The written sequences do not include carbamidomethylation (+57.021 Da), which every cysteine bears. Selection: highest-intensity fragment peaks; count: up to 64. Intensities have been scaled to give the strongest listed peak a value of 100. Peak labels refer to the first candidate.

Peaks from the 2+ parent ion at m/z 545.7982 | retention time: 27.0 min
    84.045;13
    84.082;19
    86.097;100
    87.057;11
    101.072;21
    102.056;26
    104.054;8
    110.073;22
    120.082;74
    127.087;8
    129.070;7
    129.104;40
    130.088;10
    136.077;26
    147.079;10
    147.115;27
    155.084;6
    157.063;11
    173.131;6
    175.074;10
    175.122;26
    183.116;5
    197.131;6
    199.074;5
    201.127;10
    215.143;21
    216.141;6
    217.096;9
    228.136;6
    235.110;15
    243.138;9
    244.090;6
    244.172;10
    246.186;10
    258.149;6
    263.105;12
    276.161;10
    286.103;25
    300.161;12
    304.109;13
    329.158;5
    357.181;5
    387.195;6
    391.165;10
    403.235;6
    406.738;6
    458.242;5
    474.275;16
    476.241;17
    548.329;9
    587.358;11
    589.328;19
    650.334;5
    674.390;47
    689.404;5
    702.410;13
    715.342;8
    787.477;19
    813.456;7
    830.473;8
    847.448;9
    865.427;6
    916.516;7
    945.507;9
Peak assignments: {"immonium E-H2O": 84.045, "immonium L/I": 86.097, "immonium E": 102.056, "a(2)": 147.079, "b(2)-H2O": 157.063, "b(2)": 175.074, "y(1)": 175.122, "b(3)-H2O": 286.103, "internal AVE": 300.161, "b(3)": 304.109, "y(3)": 403.235, "y(4)": 474.275, "y(5)": 587.358, "y(6)": 674.390, "y(7)": 787.477, "y(8)": 916.516}
Match: SSEISLAVER
Certainty: 99%
Modified residues: none
Elemental formula: C45H79N13O18
Error: +14.0 ppm
Matched intensity: 37%
Protein's organism: Homo sapiens
Neutral mass: 1089.582 Da

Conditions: This sample is of Homo sapiens origin. Sample details: strain: HK-2; material: cells. The digestion used trypsin. Spectra were recorded on Q Exactive using HCD fragmentation.